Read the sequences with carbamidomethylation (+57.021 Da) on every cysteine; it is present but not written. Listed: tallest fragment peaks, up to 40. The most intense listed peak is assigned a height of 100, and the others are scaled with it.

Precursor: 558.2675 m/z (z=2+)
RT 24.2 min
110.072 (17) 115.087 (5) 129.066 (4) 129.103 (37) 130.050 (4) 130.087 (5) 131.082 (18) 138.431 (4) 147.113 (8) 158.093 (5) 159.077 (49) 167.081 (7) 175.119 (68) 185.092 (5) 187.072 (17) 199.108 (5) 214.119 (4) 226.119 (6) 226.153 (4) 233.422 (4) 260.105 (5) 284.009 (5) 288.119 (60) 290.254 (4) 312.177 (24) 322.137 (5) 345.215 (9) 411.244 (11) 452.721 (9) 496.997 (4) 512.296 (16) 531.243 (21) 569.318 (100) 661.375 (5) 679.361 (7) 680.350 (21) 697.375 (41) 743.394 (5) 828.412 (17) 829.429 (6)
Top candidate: TGEMQGTVHR (0.99)
Molecular formula: C44H74N16O16S
Monoisotopic mass: 1114.5189 Da
Intensity explained: 73%
Bond coverage: 8 of 9
Protein: Homologous recombination OB-fold protein (HROB, Q8N3J3)
Residues: 520-529
Neutral mass: 1114.520 Da
Assigned peaks:
110.072 (17)(Imm-H) 115.087 (5)(n/a) 129.066 (4)(n/a) 129.103 (37)(n/a) 130.050 (4)(n/a) 130.087 (5)(n/a) 131.082 (18)(a2) 138.431 (4)(n/a) 147.113 (8)(n/a) 158.093 (5)(y1-NH3) 159.077 (49)(b2) 167.081 (7)(n/a) 175.119 (68)(y1) 185.092 (5)(n/a) 187.072 (17)(GE internal) 199.108 (5)(n/a) 214.119 (4)(n/a) 226.119 (6)(n/a) 226.153 (4)(n/a) 233.422 (4)(n/a) 260.105 (5)(MQ internal) 284.009 (5)(n/a) 288.119 (60)(b3) 290.254 (4)(n/a) 312.177 (24)(y2) 322.137 (5)(n/a) 345.215 (9)(n/a) 411.244 (11)(y3) 452.721 (9)(n/a) 496.997 (4)(n/a) 512.296 (16)(y4) 531.243 (21)(n/a) 569.318 (100)(y5) 661.375 (5)(n/a) 679.361 (7)(y6-H2O) 680.350 (21)(y6-NH3) 697.375 (41)(y6) 743.394 (5)(n/a) 828.412 (17)(y7) 829.429 (6)(n/a)

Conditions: Material from Homo sapiens was analysed. MS2 fragmentation method: HCD.